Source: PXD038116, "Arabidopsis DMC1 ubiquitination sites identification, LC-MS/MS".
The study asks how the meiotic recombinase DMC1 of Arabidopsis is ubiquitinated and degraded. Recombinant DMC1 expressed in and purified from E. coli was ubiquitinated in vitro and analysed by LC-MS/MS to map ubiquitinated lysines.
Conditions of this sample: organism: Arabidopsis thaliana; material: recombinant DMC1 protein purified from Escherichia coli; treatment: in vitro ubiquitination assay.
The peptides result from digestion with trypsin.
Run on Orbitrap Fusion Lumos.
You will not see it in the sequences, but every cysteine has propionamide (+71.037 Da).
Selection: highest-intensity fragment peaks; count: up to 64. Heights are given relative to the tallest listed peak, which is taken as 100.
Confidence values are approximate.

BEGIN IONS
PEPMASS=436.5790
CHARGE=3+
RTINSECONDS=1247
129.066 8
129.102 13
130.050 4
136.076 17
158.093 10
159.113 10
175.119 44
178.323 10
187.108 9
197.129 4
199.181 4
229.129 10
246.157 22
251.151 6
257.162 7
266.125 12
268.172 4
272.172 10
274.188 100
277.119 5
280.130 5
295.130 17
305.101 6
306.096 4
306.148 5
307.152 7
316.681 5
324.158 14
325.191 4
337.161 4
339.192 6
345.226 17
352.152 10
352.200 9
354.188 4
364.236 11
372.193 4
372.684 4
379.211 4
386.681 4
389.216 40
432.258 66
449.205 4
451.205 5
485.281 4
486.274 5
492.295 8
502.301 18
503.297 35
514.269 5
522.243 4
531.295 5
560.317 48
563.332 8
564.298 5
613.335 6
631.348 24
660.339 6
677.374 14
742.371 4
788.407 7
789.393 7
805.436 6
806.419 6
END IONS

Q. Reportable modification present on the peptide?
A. No, nothing to report.

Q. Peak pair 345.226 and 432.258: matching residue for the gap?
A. That is a gap of 87.032, so it matches serine (S) (residue mass 87.032).

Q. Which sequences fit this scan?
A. LLHQANAGASVAR
Conf.: 99%
Close rivals: none

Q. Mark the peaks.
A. 175.12 -> y1; 246.16 -> y2; 345.23 -> y3; 432.26 -> y4; 503.30 -> y5; 560.32 -> y6; 364.24 -> b3; 492.30 -> b4; 563.33 -> b5; 677.37 -> b6; 339.19 -> b6++; 805.44 -> b8; 158.09 -> y1-NH3; 229.13 -> y2-NH3; 485.28 -> y5-H2O; 788.41 -> b8-NH3; 199.18 -> a2; 129.07 -> int(AG); 159.11 -> int(SV-CO); 187.11 -> int(SV); 251.15 -> int(LH); 266.13 -> int(HQ); 337.16 -> int(HQA); 379.21 -> int(LHQ); 451.21 -> int(HQAN)

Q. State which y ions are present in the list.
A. y1, y2, y3, y4, y5 and y6.

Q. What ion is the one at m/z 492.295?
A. Assignment for m/z 492.295: b4, i.e. the first 4 residues (LLHQ), charge 1+.

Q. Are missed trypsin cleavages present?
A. No.